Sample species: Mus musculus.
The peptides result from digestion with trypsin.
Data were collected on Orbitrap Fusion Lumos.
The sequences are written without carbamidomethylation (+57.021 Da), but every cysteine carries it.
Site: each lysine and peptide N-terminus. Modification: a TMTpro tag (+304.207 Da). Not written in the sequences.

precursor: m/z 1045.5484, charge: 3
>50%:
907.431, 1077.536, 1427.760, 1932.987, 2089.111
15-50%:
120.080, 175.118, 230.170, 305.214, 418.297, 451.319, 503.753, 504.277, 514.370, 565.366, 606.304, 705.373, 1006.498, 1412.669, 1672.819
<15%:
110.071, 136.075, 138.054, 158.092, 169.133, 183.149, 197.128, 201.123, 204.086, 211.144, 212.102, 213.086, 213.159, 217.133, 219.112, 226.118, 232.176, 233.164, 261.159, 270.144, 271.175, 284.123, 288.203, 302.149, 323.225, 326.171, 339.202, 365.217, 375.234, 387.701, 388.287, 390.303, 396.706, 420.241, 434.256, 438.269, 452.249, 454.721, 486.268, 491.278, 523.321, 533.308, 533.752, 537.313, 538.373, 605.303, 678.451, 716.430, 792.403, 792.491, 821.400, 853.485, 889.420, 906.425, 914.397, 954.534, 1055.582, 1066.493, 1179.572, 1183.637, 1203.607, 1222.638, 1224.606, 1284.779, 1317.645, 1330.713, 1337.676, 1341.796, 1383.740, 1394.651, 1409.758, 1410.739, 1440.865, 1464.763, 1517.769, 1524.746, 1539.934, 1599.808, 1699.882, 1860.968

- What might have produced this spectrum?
  DADVSDVAFLVVGDPFGATTHSDLILR (high, 99%)

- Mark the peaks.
  Imm-H 110.071
Imm-F 120.080
y1-17 158.092
y1 175.118
internal-DP 213.086
internal-LV 213.159
internal-AF 219.112
internal-FL-28 233.164
internal-FL 261.159
y2-17 271.175
y2 288.203
internal-PFG 302.149
intact tag 305.214
b1 420.241
b2 491.278
y4 514.370
b3 606.304
b4 705.373
y6 716.430
b5 792.403
y7 853.485
b6-18 889.420
b6 907.431
y8 954.534
b7 1006.498
y9 1055.582
b8 1077.536
y11 1183.637
b9 1224.606
y12 1330.713
y13-18 1409.758
y13-17 1410.739
y13 1427.760
y15 1599.808